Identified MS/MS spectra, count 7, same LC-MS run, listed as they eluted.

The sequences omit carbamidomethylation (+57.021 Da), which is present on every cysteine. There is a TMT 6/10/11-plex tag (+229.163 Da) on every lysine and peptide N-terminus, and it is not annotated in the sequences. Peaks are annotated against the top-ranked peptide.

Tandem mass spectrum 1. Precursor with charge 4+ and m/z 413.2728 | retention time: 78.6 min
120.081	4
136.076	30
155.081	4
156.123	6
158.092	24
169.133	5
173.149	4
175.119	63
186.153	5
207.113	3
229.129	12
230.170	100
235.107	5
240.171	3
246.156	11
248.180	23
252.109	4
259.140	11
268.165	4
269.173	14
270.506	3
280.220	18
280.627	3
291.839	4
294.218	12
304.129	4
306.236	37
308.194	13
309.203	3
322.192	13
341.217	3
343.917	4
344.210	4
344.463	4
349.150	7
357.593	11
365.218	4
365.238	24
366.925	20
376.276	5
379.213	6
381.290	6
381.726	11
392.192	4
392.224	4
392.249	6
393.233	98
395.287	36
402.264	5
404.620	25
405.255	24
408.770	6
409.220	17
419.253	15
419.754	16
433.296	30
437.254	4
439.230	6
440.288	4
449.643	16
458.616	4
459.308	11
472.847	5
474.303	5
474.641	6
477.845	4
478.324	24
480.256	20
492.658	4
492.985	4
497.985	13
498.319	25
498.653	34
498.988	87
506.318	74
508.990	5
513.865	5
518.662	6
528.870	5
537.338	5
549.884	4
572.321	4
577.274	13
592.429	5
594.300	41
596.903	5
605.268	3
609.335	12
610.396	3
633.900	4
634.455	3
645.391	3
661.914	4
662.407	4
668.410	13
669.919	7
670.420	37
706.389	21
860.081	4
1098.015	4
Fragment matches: 230.170 whole tag | 175.119 y(1) | 136.076 imm. Y | 404.620 b(5)^3+ | 158.092 y(1)-NH3 | 706.389 y(6) | 366.925 b(4)^3+ | 609.335 y(5) | 294.218 b(1)^2+ | 259.140 y(2)-NH3 | 439.230 y(3) | 408.770 precursor-H2O^4+ | 472.847 b(2)^2+ | 492.658 b(7)^3+ | 549.884 b(4)^2+
Call: KKPGIYTR (prob. 98%)
Precursor error: +1.5 ppm
Share of listed intensity explained: 24%
Protein: Complement factor D (CFD, P00746)
Observed mass: 1649.062 Da
Order not shown by the fragments: Y6-T7

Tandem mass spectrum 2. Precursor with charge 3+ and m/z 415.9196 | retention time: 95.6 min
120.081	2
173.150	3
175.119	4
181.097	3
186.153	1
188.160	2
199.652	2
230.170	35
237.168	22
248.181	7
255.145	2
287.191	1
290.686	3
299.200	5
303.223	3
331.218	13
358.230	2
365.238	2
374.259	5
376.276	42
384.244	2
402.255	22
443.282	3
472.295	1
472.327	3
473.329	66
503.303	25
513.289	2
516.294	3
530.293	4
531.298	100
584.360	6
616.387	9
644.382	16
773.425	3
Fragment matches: 531.298 b(3) | 473.329 y(2) | 376.276 y(1) | 230.170 whole tag | 503.303 a(3) | 402.255 b(2) | 237.168 y(2)^2+ | 644.382 b(4) | 331.218 b(1) | 616.387 a(4) | 584.360 y(3)-H2O | 374.259 a(2) | 773.425 b(5) | 303.223 a(1) | 358.230 y(4)^2+ | 384.244 b(2)-H2O | 513.289 b(3)-H2O
Call: TAEIEPK (prob. 99%)
Precursor error: -1.0 ppm
Share of listed intensity explained: 88%
Protein: Basal cell adhesion molecule (BCAM, P50895)
Observed mass: 1244.737 Da
Order not shown by the fragments: none

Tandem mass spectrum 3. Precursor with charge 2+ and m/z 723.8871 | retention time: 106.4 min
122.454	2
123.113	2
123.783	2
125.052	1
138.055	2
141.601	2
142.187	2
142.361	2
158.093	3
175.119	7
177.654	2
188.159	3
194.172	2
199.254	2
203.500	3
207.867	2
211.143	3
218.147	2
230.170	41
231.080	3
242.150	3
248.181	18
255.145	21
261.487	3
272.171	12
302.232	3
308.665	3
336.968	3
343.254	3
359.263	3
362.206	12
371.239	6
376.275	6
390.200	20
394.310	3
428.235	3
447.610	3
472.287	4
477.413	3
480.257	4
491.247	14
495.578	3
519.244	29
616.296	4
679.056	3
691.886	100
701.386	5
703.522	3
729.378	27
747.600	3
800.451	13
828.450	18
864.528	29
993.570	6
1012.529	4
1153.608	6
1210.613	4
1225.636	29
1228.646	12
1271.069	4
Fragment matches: 691.886 precursor-CH4SO^2+ | 230.170 whole tag | 864.528 y(8)-CH4SO | 519.244 b(2) | 729.378 b(4) | 255.145 y(2)-NH3 | 390.200 b(1) | 828.450 b(5) | 491.247 a(2) | 800.451 a(5) | 272.171 y(2) | 362.206 a(1) | 175.119 y(1) | 371.239 y(3) | 993.570 y(9)-CH4SO | 701.386 a(4) | 472.287 y(4) | 1012.529 b(7)-CH4SO | 616.296 b(3) | 158.093 y(1)-NH3
Call: CEPIVM[+15.9949]TVPR (prob. 99%)
Precursor error: +1.6 ppm
Share of listed intensity explained: 70%
Protein: Coronin-1B (CORO1B, Q9BR76)
Observed mass: 1445.760 Da
Order not shown by the fragments: none

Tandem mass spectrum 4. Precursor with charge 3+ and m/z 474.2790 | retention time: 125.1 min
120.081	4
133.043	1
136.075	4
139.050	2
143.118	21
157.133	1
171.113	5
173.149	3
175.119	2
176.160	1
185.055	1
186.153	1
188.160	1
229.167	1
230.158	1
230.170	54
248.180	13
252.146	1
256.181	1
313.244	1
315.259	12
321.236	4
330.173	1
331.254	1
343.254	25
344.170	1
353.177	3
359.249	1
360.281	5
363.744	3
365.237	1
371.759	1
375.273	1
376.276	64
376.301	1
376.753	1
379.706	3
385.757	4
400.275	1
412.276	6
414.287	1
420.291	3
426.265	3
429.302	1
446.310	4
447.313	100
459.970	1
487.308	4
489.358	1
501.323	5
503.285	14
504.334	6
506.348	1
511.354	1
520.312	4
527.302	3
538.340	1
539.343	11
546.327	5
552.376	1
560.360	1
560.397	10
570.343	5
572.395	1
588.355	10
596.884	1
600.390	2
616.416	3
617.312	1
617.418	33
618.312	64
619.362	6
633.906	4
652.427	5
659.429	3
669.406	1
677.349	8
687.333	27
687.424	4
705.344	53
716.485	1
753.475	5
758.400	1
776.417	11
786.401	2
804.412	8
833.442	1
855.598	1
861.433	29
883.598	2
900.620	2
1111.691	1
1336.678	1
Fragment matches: 447.313 y(2) | 376.276 y(1) | 618.312 b(3) | 230.170 whole tag | 705.344 b(4) | 617.418 y(4) | 861.433 b(6) | 687.333 b(4)-H2O | 343.254 b(1) | 143.118 internal-GL-CO | 503.285 b(2) | 315.259 a(1) | 776.417 a(5) | 560.397 y(3) | 677.349 a(4) | 804.412 b(5) | 171.113 internal-GL | 786.401 b(5)-H2O | 600.390 y(4)-NH3 | 429.302 y(2)-H2O | 133.043 imm. C(cam) | 833.442 a(6) | 716.485 y(5) | 359.249 y(1)-NH3
Call: ICDSVGLAK (prob. 99%)
Precursor error: -0.7 ppm
Share of listed intensity explained: 74%
Protein: DCC-interacting protein 13-alpha (APPL1, Q9UKG1)
Observed mass: 1419.815 Da
Order not shown by the fragments: none

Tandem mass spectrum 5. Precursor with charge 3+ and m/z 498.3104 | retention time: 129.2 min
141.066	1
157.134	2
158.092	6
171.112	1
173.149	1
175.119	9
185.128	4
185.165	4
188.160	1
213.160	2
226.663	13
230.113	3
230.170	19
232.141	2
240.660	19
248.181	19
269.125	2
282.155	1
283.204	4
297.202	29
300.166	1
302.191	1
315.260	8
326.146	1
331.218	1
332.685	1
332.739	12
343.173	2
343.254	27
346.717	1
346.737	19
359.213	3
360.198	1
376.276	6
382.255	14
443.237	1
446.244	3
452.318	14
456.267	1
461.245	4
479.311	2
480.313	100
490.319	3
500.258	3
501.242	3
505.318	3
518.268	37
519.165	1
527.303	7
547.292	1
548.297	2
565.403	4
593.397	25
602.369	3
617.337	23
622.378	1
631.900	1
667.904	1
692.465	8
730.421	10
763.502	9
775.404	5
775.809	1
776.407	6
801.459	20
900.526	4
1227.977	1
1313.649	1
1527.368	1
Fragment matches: 480.313 b(2) | 518.268 y(5) | 297.202 b(3)^2+ | 343.254 b(1) | 593.397 b(3) | 617.337 y(6) | 801.459 y(8) | 230.170 whole tag | 346.737 b(4)^2+ | 240.660 b(2)^2+ | 382.255 b(5)^2+ | 452.318 a(2) | 730.421 y(7) | 763.502 b(5) | 175.119 y(1) | 692.465 b(4) | 315.260 a(1) | 158.092 y(1)-NH3 | 565.403 a(3) | 185.165 internal-LV-CO | 461.245 y(4) | 185.128 internal-AL | 900.526 y(9) | 230.113 internal-TQ | 501.242 y(5)-NH3 | 500.258 y(5)-H2O | 157.134 internal-AL-CO | 343.173 y(3)-NH3 | 213.160 internal-LV | 232.141 y(2) | 171.112 internal-VA | 360.198 y(3) | 300.166 y(6)-H2O^2+ | 443.237 y(4)-H2O
Call: LHLVALVGTQGR (prob. 99%)
Precursor error: +0.4 ppm
Share of listed intensity explained: 79%
Protein: Epithelial discoidin domain-containing receptor 1 (DDR1, Q08345)
Observed mass: 1491.909 Da
Order not shown by the fragments: none

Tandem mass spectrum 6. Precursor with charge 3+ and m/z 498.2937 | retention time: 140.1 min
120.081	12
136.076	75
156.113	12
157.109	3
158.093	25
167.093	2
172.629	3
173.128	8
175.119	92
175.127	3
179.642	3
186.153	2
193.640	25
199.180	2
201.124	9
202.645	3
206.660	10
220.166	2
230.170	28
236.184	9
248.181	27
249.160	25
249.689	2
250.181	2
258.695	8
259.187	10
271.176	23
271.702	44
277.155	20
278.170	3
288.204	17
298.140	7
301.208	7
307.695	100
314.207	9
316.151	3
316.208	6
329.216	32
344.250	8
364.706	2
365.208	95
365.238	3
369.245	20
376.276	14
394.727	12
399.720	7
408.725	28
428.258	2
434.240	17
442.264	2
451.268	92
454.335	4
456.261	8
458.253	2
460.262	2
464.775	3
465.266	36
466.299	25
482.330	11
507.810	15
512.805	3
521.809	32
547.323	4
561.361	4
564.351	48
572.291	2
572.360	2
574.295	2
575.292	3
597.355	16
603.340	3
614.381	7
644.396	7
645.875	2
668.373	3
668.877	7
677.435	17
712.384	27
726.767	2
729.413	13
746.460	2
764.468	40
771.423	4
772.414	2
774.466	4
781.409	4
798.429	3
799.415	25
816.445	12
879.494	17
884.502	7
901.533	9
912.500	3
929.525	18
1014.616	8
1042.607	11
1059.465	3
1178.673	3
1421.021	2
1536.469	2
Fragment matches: 307.695 b(3)^2+ | 365.208 b(4)^2+ | 175.119 y(1) | 451.268 y(3) | 136.076 imm. Y | 564.351 y(4) | 764.468 y(6) | 465.266 b(6)^2+ | 521.809 b(7)^2+ | 408.725 b(5)^2+ | 230.170 whole tag | 712.384 b(4)-NH3 | 249.160 internal-LY-CO | 799.415 b(5)-NH3 | 193.640 b(1)^2+ | 158.093 y(1)-NH3 | 271.176 y(2)-NH3 | 277.155 internal-LY | 929.525 b(6) | 677.435 y(5) | 288.204 y(2) | 879.494 y(7) | 434.240 y(3)-NH3 | 597.355 b(3)-NH3 | 729.413 b(4) | 816.445 b(5) | 1042.607 b(7) | 482.330 b(2)-NH3 | 314.207 internal-SLL | 201.124 internal-SL | 901.533 a(6) | 456.261 b(6)-H2O^2+ | 1014.616 a(7) | 173.128 internal-SL-CO | 399.720 b(5)-H2O^2+ | 614.381 b(3) | 298.140 internal-DSL-H2O | 547.323 y(4)-NH3 | 316.151 internal-DSL | 912.500 b(6)-NH3 | 157.109 y(1)-H2O | 512.805 b(7)-H2O^2+ | 603.340 b(8)^2+ | 798.429 b(5)-H2O | 250.181 b(2)^2+ | 746.460 y(6)-H2O
Call: RLDDSLLYLR (prob. 99%)
Precursor error: -1.3 ppm
Share of listed intensity explained: 74%
Protein: Large ribosomal subunit protein bL19m (MRPL19, P49406)
Observed mass: 1491.859 Da
Order not shown by the fragments: none

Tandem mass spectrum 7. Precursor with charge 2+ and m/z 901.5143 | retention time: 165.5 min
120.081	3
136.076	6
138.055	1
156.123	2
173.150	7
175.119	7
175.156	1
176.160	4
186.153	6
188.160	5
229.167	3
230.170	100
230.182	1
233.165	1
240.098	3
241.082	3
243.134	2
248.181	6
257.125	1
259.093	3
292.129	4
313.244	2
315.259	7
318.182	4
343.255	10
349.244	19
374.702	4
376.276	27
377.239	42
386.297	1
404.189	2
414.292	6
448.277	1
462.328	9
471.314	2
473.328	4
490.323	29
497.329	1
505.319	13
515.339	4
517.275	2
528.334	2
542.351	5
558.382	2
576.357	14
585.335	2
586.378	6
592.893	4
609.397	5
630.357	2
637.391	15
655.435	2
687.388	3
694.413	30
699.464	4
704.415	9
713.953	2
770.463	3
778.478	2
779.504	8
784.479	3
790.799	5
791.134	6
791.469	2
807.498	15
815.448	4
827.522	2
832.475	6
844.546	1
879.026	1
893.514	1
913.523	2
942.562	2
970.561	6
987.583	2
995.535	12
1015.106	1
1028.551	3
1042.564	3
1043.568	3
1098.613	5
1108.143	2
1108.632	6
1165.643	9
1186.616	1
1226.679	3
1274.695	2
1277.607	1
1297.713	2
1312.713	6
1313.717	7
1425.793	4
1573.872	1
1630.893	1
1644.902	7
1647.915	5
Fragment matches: 230.170 whole tag | 377.239 b(1) | 694.413 b(4) | 490.323 b(2) | 376.276 y(1) | 349.244 a(1) | 807.498 b(5) | 637.391 b(3) | 576.357 y(3) | 505.319 y(2) | 995.535 y(6) | 704.415 y(4) | 462.328 a(2) | 1165.643 y(8) | 779.504 a(5) | 1313.717 y(9) M+1 | 1312.713 y(9) | 136.076 imm. Y | 832.475 y(5) | 970.561 b(6) | 609.397 a(3) | 1098.613 b(7) | 815.448 y(5)-NH3 | 292.129 internal-YQ | 1425.793 y(10) | 318.182 internal-LFG | 120.081 imm. F | 687.388 y(4)-NH3 | 1226.679 b(8) | 1297.713 b(9) | 942.562 a(6) | 257.125 internal-QQ
Call: FLFGIYQQAEK (prob. 99%)
Precursor error: -2.2 ppm
Share of listed intensity explained: 68%
Protein: Lysosomal acid phosphatase (ACP2, P11117)
Observed mass: 1801.014 Da
Order not shown by the fragments: none

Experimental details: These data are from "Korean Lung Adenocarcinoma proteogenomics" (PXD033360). Organism of origin: Homo sapiens. Sample conditions: material: lung tissue; clinical group: never-smoker lung adenocarcinoma without EGFR or ALK alteration; extract: tryptic peptides, high-pH reversed-phase fraction, global proteome; fraction: 6. Digestion was done with trypsin. Spectra were recorded on Q Exactive using HCD fragmentation.